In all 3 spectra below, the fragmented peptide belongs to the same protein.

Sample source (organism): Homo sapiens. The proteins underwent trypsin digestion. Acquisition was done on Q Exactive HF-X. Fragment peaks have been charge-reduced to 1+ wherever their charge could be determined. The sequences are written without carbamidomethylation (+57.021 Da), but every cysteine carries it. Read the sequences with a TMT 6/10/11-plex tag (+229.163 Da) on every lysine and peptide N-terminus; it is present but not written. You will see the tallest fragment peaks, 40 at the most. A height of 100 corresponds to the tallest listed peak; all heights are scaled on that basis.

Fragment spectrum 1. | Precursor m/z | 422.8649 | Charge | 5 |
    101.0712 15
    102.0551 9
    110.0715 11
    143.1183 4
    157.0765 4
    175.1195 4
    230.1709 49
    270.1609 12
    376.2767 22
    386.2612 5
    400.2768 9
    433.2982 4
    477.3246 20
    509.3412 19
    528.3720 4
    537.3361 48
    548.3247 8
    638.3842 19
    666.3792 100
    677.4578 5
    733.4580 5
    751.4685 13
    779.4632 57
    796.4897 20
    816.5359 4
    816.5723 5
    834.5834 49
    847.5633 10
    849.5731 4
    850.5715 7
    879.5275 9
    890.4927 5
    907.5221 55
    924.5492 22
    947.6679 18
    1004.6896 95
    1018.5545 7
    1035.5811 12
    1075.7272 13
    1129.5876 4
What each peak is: 376.2767 [y1 +K]; 477.3246 [y2 +T]; 834.5834 [y3 +K]; 947.6679 [y4 +L]; 1004.6896 [y5 +G]; 1075.7272 [y6 +A]; 400.2768 [b2 +LG]; 537.3361 [b3 +H]; 666.3792 [b4 +E]; 779.4632 [b5 +L]; 907.5221 [b6 +Q]; 1035.5811 [b7 +Q]; 816.5723 [y3-H2O]; 890.4927 [b6-NH3]; 1018.5545 [b7-NH3]; 509.3412 [a3]; 638.3842 [a4]; 751.4685 [a5]; 879.5275 [a6]; 528.3720 [int GLK]; 101.0712 [imm Q]; 102.0551 [imm E]; 110.0715 [imm H]; 230.1709 [cleaved tag]
Likeliest peptide: LGHELQQAGLKTK
Certainty: 99%
Runners-up: none found

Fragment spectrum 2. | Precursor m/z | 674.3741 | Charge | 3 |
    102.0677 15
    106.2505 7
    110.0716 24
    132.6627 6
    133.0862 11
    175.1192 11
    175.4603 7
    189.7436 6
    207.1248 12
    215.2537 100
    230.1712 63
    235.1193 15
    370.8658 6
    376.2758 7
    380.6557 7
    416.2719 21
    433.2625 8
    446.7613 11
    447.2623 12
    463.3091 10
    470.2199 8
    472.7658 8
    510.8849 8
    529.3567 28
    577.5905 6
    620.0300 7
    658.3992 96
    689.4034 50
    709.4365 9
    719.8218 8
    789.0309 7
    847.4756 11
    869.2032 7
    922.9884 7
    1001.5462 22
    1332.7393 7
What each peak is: 376.2758 [y1 +K]; 463.3091 [y2 +S]; 689.4034 [y4 +PE]; 847.4756 [y6 +GT]; 472.7658 [y7(2+) +P]; 1001.5462 [y8 +G]; 416.2719 [b2 +VS]; 529.3567 [b3 +L]; 658.3992 [b4 +E]; 446.7613 [b6(2+) +PH]; 207.1248 [int PH-CO]; 235.1193 [int PH]; 110.0716 [imm H]; 230.1712 [cleaved tag]; 447.2623 [b6(2+) M+1]
Likeliest peptide: VSLEPHQGPGTPESK
Certainty: 99%
Runners-up: none found

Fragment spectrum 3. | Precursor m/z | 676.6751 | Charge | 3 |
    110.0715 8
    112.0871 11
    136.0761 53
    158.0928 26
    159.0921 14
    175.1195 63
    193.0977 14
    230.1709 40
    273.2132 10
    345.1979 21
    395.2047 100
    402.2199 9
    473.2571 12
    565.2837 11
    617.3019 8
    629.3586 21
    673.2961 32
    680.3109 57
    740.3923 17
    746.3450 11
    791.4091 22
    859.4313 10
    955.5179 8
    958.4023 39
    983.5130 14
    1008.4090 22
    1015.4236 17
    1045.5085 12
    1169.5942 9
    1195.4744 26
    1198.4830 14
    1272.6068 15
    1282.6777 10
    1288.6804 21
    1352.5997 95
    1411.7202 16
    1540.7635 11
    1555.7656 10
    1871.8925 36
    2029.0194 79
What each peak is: 175.1195 [y1 +R]; 617.3019 [y5]; 746.3450 [y6 +E]; 859.4313 [y7 +L]; 1045.5085 [y8 +W]; 1555.7656 [y12]; 473.2571 [b3 +AGD]; 629.3586 [b4 +R]; 983.5130 [b7 +QPE]; 1169.5942 [b8 +W]; 1282.6777 [b9 +L]; 1411.7202 [b10 +E]; 1540.7635 [b11 +E]; 158.0928 [y1-NH3]; 740.3923 [b5-NH3]; 273.2132 [a1]; 955.5179 [a7]; 112.0871 [imm R-NH3]; 159.0921 [imm W]; 230.1709 [cleaved tag]
Likeliest peptide: AGDRQPEWLEEQQGR
Certainty: 99%
Runners-up: none found

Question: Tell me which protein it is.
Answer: Nuclear mitotic apparatus protein 1 (NUMA1, Q14980).